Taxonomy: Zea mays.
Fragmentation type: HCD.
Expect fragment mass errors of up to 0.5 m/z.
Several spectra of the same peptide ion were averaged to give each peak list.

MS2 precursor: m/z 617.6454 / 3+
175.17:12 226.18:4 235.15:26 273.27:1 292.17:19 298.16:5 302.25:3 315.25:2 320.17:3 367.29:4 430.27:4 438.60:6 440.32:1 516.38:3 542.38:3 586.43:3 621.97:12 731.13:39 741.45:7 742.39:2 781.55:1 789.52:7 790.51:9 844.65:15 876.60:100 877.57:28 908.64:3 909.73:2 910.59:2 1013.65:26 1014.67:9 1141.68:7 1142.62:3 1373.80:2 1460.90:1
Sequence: YAGVSMTQHPQYITVR [firm]
Modifications: none
Matched intensity: 82%
Fragment matches: 175.17 y1, 235.15 b2, 292.17 b3, 621.97 y10++, 731.13 y12++, 789.52 b14++, 844.65 y15++, 876.60 y7, 877.57 y7 isotope, 1013.65 y8, 1014.67 y8 isotope, 1141.68 y9, 1142.62 y9 isotope, 1373.80 y11, 1460.90 y12